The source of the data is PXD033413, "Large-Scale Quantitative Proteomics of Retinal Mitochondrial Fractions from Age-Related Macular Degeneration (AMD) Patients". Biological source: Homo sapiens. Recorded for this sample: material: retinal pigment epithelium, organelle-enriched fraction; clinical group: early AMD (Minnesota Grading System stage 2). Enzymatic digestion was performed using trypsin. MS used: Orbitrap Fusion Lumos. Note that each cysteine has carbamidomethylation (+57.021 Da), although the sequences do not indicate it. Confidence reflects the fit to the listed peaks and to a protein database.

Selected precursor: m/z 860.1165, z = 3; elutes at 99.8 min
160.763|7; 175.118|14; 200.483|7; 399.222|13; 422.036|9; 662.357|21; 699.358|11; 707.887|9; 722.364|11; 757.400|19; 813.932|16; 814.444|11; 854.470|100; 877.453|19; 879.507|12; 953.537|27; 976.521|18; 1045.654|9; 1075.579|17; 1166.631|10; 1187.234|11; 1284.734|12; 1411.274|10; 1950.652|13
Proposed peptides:
* SLRPSPVAAMSTGTFVVSQPLNYR, probability 90%
Monoisotopic mass: 2577.3373 Da | Organism: Homo sapiens | Measured neutral mass: 2577.328 Da | Residues the ladder does not order: S1-A9, M10-F15, S18-Q19, P20-Y23
Interpreted peaks:
  175.118 y1
  662.357 y5
  877.453 y7
  976.521 y8
  1075.579 y9
  879.507 b9